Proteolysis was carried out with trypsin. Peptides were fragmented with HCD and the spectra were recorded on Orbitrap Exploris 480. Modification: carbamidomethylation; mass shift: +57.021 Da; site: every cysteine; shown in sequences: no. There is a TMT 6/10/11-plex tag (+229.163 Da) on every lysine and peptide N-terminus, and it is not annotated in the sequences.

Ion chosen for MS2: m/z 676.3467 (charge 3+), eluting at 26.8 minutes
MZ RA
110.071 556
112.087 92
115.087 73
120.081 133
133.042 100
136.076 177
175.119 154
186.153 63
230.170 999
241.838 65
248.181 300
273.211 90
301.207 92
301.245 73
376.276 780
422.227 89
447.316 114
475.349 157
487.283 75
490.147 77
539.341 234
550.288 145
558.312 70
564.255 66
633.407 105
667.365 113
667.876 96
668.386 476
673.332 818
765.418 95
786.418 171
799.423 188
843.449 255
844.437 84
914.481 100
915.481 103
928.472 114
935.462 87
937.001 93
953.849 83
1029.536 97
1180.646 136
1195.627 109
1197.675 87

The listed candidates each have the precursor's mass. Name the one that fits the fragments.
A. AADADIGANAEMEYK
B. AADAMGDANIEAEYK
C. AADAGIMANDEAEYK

Best fit: A
b and y ions matched: 11 for A, 5 for B and 5 for C.

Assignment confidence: 99%
Fragment matches: 376.28 y1, 539.34 y2, 668.39 y3, 799.42 y4, 928.47 y5, 301.21 b1, 558.31 b4, 673.33 b5, 786.42 b6, 843.45 b7, 914.48 b8, 273.21 a1, 136.08 Y immonium, 230.17 whole tag, 915.48 b8 isotope